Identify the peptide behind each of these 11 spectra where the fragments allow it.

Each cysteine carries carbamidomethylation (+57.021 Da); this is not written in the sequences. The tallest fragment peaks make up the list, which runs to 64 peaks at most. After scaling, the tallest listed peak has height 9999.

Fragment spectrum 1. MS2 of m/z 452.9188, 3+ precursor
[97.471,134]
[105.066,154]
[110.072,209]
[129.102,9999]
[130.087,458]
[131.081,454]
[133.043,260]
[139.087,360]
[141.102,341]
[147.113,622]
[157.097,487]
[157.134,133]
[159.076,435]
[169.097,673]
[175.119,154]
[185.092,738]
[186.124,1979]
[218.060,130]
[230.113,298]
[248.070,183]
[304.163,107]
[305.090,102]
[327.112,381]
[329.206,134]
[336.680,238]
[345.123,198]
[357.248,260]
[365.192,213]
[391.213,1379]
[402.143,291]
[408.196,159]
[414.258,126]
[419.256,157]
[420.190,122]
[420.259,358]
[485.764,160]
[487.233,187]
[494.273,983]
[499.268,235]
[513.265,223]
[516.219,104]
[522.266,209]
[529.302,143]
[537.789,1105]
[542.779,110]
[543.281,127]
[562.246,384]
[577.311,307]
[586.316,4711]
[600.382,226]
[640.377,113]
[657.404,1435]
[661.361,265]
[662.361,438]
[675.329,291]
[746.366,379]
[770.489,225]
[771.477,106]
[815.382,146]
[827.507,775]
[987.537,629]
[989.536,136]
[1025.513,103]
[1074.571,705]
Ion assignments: y1 at 147.113, y3 at 357.248, y5 at 600.382, y6 at 657.404, y6 2+ at 329.206, y7 at 770.489, y8 at 827.507, y8 2+ at 414.258, y9 at 987.537, y9 2+ at 494.273, y10 at 1074.571, y10 2+ at 537.789, y11 2+ at 586.316, y11 3+ at 391.213, b2 at 186.124, y1-H2O at 129.102, y1-NH3 at 130.087, y6-NH3 at 640.377, y9-NH3 2+ at 485.764, y11-H2O 2+ at 577.311, b2-NH3 at 169.097, internal-PS-CO at 157.097, internal-PS at 185.092, internal-CG at 218.060, internal-SC at 248.070, internal-SCG at 305.090, internal-PSC-H2O at 327.112, internal-PSC at 345.123, internal-PSCG at 402.143, immonium C(cam) at 133.043
Leading candidate: GKPSCGLGSRPIK [almost certain, 99%]
Modifications: only the fixed ones
Matched intensity: 80%
Neutral mass: 1355.735 Da

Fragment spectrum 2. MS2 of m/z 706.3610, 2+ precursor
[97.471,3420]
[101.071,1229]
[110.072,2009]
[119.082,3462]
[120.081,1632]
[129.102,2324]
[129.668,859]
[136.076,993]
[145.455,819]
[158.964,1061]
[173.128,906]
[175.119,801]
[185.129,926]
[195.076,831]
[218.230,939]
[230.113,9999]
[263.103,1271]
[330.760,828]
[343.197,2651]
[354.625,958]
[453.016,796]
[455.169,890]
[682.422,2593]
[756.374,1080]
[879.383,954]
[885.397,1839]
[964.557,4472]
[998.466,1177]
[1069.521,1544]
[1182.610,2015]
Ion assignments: -
Leading candidate: unassigned
Neutral mass: 1410.707 Da

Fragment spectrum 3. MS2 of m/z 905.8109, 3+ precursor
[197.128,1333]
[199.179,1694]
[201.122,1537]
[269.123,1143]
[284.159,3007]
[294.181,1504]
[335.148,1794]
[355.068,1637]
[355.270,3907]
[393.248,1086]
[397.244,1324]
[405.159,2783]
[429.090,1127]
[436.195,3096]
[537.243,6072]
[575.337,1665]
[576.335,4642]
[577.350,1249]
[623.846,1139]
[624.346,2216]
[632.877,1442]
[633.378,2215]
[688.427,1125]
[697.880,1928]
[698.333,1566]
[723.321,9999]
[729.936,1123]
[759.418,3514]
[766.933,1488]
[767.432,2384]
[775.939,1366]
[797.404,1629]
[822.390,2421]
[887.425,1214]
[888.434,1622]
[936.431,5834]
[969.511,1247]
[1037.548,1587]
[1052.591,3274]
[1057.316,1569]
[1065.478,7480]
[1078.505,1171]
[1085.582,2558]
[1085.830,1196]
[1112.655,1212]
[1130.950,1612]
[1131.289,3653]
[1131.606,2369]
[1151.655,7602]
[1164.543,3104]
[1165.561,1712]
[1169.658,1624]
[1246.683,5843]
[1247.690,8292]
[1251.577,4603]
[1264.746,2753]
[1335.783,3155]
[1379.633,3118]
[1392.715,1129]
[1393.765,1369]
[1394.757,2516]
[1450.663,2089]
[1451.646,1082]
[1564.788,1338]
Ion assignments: y2 at 335.148, y3 at 436.195, y4 at 537.243, y4 2+ at 269.123, y5 at 723.321, y6 at 822.390, y7 at 936.431, y8 at 1065.478, y9 at 1164.543, y10 at 1251.577, y11 at 1379.633, y12 at 1450.663, b3 at 355.270, b6 at 759.418, b9 at 1052.591, b10 at 1151.655, b10 2+ at 576.335, b11 at 1264.746, b11 2+ at 632.877, b12 at 1335.783, b14 2+ at 775.939, b14-H2O 2+ at 766.933, b14-NH3 2+ at 767.432, b20-NH3 2+ at 1131.606, internal-PV at 197.128, internal-PPV at 294.181, internal-PPVV at 393.248, internal-PFC at 405.159, internal-PFCPPV at 698.333, b11 2+ iso1 at 633.378, y9 iso1 at 1165.561, y12 iso1 at 1451.646
Leading candidate: KLLPFCPPVVLAQSVENVWTTCR picked at isotope +1 [almost certain, 99%]
Modifications: only the fixed ones
Matched intensity: 62%
Neutral mass: 2714.411 Da (M+1 peak)

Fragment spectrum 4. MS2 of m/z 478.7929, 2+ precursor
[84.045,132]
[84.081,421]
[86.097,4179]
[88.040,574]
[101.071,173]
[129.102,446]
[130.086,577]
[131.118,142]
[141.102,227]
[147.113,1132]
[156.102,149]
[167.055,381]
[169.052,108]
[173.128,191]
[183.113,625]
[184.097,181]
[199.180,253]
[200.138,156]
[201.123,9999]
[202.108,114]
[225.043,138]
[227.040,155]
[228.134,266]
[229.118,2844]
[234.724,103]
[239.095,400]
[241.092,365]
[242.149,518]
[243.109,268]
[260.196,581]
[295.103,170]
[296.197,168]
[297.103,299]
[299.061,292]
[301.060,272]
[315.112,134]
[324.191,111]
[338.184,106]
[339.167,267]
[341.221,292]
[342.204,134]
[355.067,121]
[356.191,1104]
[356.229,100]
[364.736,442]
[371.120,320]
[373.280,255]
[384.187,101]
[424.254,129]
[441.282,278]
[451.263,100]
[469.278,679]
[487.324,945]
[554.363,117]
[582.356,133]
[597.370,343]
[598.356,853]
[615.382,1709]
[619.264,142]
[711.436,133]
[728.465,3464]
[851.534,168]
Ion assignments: -
Leading candidate: no peptide assigned
Neutral mass: 955.571 Da

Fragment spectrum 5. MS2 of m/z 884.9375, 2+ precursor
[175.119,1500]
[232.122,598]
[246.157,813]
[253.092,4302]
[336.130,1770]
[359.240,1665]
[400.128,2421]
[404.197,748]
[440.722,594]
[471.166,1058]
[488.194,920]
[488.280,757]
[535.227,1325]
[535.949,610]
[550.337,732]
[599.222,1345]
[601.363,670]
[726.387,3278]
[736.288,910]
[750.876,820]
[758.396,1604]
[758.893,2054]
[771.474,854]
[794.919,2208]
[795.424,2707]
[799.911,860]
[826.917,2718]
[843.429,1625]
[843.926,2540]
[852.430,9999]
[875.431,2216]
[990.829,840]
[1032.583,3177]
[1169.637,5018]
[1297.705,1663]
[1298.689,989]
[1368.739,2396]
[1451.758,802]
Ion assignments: y1 at 175.119, y2 at 246.157, y3 at 359.240, y4 at 488.280, y5 at 601.363, y7 at 771.474, y9 at 1032.583, y10 at 1169.637, y11 at 1297.705, y12 at 1368.739, y13 2+ at 758.396, y14 2+ at 826.917, b2 at 253.092, b3 at 400.128, b4 at 471.166, b5 at 599.222, b6 at 736.288, y13-CH4SO at 1451.758, y13-CH4SO 2+ at 726.387, y14-CH4SO 2+ at 794.919, b3-CH4SO at 336.130, b5-CH4SO at 535.227, parent-CH4SO 2+ at 852.430, parent-H2O 2+ at 875.431, y13 2+ iso1 at 758.893, y14-CH4SO 2+ iso1 at 795.424, y11 iso1 at 1298.689
Leading candidate: DHM(+15.99)AQHFNGLLEIAR picked at isotope +1 [almost certain, 99%]
Modifications: oxidation on M3
Matched intensity: 85%
Neutral mass: 1767.860 Da (M+1 peak)

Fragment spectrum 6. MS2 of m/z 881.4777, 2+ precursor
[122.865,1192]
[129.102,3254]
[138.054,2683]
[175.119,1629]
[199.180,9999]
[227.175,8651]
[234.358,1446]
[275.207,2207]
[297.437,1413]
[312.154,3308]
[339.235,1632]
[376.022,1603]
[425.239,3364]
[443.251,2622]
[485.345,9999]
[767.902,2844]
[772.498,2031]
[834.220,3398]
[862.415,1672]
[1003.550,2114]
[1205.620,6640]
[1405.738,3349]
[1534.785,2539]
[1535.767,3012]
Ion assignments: y2 at 275.207, y4 at 485.345, y7 at 772.498, y9 at 1003.550, y11 at 1205.620, y13 at 1405.738, y14 at 1534.785, y14 2+ at 767.902, b2 at 227.175, b4 at 443.251, y1-H2O at 129.102, b4-H2O at 425.239, a2 at 199.180, internal-PIK at 339.235, y14 iso1 at 1535.767
Leading candidate: LIESLSDCASSLPIKK picked at isotope +1 [almost certain, 99%]
Modifications: only the fixed ones
Matched intensity: 78%
Neutral mass: 1760.941 Da (M+1 peak)

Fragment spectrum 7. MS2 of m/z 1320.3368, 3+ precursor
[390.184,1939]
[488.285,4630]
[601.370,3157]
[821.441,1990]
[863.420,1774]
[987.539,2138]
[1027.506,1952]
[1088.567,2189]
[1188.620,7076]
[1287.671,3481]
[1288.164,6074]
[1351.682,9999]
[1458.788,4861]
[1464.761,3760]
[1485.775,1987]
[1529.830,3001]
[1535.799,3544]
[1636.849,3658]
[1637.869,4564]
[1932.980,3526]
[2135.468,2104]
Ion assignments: -
Leading candidate: unassigned
Neutral mass: 3957.989 Da

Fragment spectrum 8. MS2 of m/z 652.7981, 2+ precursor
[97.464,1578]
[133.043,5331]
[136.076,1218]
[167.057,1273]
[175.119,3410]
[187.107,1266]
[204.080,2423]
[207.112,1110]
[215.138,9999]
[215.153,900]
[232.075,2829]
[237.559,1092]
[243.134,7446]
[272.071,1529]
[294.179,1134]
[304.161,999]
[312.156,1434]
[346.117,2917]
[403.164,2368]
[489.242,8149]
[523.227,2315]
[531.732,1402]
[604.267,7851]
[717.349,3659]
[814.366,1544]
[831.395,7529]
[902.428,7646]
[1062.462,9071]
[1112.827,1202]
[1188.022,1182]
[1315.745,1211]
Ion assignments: y1 at 175.119, y2 at 304.161, y4 at 489.242, y5 at 604.267, y6 at 717.349, y7 at 831.395, y8 at 902.428, y9 at 1062.462, y9 2+ at 531.732, b2 at 243.134, b3 at 403.164, y7-NH3 at 814.366, y9-NH3 2+ at 523.227, a2 at 215.138, internal-CA-CO at 204.080, internal-CA at 232.075, internal-CAN at 346.117, immonium C(cam) at 133.043
Leading candidate: IECANLDGQER [almost certain, 99%]
Modifications: only the fixed ones
Matched intensity: 84%
Neutral mass: 1303.582 Da

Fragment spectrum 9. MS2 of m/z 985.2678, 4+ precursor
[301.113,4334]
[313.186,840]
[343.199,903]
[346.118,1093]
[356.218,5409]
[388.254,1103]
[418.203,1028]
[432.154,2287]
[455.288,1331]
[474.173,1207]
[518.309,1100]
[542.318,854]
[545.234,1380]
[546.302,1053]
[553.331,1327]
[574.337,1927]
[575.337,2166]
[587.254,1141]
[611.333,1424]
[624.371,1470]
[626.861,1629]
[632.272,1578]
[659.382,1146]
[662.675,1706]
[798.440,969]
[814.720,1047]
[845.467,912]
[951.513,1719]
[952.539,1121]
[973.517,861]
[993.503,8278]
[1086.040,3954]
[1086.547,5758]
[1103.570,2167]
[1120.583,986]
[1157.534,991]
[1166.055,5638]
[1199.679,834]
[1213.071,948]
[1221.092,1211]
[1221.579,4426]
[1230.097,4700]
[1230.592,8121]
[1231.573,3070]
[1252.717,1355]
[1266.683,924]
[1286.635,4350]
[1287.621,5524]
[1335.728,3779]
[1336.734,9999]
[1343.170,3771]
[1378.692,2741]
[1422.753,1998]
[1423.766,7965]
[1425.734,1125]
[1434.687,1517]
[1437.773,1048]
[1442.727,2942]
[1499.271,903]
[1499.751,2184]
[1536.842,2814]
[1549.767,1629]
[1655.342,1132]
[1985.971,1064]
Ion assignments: y3 at 418.203, y4 at 546.302, y5 at 659.382, y6 at 845.467, y7 at 973.517, y9 at 1199.679, y10 at 1336.734, y11 at 1437.773, y15 at 1985.971, y15 2+ at 993.503, y15 3+ at 662.675, y17 2+ at 1086.040, y18 2+ at 1166.055, y19 2+ at 1230.097, y20 2+ at 1286.635, y21 2+ at 1343.170, y22 2+ at 1378.692, y23 2+ at 1442.727, y24 2+ at 1499.271, y25 2+ at 1549.767, y27 3+ at 1103.570, b3 at 356.218, b4 at 455.288, b5 at 542.318, b12 at 1252.717, y18-NH3 2+ at 1157.534, y19-H2O 2+ at 1221.092, y19-NH3 2+ at 1221.579, b6-H2O at 611.333, internal-LQA at 313.186, internal-TLQ at 343.199, internal-QCG at 346.118, internal-QCGQ at 474.173, internal-PITLQ at 553.331, internal-PITLQA at 624.371, y17 2+ iso1 at 1086.547, y19 2+ iso1 at 1230.592, y24 2+ iso1 at 1499.751
Leading candidate: LIEVSSPITLQALIQCGQPQCYTHILQWLKNER picked at isotope +1 [almost certain, 99%]
Modifications: only the fixed ones
Matched intensity: 65%
Neutral mass: 3937.042 Da (M+1 peak)

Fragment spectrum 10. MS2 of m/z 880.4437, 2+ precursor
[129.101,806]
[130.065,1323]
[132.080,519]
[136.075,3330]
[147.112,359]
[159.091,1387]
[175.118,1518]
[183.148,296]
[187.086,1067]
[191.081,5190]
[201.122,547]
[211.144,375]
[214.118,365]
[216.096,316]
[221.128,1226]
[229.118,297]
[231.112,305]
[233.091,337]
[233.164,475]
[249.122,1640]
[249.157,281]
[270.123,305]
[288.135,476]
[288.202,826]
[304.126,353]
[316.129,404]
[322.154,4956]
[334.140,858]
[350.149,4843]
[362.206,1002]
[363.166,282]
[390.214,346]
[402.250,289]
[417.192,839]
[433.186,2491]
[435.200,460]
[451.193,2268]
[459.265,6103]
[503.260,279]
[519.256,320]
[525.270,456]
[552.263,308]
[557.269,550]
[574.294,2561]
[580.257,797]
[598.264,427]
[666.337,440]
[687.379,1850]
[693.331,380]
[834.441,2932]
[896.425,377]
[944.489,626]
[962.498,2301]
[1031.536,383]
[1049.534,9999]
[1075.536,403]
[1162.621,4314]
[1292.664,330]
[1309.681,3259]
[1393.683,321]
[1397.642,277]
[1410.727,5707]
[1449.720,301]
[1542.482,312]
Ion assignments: -
Leading candidate: no reliable match
Neutral mass: 1758.873 Da

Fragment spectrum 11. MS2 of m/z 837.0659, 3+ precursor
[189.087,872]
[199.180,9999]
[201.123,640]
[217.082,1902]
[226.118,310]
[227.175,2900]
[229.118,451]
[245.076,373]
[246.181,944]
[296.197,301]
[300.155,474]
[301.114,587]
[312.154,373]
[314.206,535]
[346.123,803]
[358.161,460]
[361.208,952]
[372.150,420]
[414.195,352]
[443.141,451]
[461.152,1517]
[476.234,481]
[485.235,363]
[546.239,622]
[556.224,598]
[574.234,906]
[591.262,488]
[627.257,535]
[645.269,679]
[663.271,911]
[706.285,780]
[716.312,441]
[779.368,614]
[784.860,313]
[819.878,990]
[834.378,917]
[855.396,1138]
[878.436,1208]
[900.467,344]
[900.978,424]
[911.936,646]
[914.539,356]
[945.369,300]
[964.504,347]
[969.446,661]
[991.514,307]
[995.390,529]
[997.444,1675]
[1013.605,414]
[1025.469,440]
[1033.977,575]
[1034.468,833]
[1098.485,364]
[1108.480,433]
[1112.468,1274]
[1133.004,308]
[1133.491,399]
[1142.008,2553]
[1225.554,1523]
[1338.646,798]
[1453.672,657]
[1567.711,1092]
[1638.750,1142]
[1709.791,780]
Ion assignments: -
Leading candidate: unassigned
Neutral mass: 2508.176 Da

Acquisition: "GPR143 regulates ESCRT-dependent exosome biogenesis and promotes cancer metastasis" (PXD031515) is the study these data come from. Derived from Homo sapiens. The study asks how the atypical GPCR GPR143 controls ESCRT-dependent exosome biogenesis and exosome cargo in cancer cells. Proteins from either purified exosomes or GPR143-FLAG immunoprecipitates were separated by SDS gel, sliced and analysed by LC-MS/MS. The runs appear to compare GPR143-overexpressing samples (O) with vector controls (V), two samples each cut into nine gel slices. The instrument was Q Exactive.